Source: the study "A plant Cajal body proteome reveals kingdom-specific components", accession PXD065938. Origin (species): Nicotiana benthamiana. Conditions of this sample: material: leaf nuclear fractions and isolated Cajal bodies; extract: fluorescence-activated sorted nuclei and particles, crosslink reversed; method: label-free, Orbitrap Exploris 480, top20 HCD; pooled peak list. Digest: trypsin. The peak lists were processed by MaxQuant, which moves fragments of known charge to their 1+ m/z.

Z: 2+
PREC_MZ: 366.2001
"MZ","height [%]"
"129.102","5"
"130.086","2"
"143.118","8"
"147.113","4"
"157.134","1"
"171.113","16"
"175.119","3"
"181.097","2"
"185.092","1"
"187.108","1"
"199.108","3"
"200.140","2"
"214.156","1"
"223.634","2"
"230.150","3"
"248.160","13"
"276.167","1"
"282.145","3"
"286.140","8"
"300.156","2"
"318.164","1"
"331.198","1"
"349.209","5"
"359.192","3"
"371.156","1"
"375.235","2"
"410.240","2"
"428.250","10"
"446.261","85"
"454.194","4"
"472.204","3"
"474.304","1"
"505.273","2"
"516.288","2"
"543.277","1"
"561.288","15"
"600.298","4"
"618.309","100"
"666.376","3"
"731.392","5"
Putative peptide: LGDPTTK (95%)
Mods: none
Observed mass: 730.386 Da
Stretches of unproven order: none
Fragment ions:
147.113: y1
248.160: y2
349.209: y3
446.261: y4
223.634: y4^2+
561.288: y5
618.309: y6
171.113: b2
286.140: b3
129.102: y1-H2O
130.086: y1-NH3
230.150: y2-H2O
331.198: y3-H2O
428.250: y4-H2O
543.277: y5-H2O
600.298: y6-H2O
143.118: a2
731.392: precursor
181.097: PT-H2O internal
199.108: PT internal
282.145: PTT-H2O internal
300.156: PTT internal
371.156: GDPT internal